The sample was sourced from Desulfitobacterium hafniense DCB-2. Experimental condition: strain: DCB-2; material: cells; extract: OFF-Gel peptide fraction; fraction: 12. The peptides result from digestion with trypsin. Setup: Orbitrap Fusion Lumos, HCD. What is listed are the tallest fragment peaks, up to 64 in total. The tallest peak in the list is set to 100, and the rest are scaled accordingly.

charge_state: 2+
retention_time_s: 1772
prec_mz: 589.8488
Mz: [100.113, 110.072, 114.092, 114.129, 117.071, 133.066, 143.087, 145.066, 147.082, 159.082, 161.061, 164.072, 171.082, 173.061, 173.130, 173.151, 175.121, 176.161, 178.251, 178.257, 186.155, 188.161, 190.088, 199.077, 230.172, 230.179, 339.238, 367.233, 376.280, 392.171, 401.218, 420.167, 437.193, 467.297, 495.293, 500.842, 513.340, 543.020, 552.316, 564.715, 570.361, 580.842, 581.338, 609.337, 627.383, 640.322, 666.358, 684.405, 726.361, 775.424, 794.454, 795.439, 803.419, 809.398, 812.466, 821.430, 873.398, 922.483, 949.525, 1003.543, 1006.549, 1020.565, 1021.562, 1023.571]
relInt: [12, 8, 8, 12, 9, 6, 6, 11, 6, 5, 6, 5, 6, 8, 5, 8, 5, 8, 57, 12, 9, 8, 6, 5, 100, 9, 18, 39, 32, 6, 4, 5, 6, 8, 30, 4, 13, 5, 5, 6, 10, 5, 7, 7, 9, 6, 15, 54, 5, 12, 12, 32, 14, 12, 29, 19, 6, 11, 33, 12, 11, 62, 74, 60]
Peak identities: 110.072 Imm-H | 230.172 tag ion | 339.238 a1 | 367.233 b1 | 376.280 y1 | 467.297 a2 | 495.293 b2 | 513.340 y2 | 552.316 b3 | 570.361 y3 | 580.842 p-H2O++ | 581.338 p-NH3++ | 609.337 b4 | 627.383 y4 | 666.358 b5 | 684.405 y5 | 775.424 a6 | 795.439 y6-NH3 | 803.419 b6 | 812.466 y6
Hits: {"(tmt)-HQGGGHK(tmt)": "99%"}
Molecular formula: C45[13C]8H85N15[15N]2O13
Precursor mass error: +9.2 ppm
Share of listed intensity explained: 43%
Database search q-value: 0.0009
Observed mass: 1177.683 Da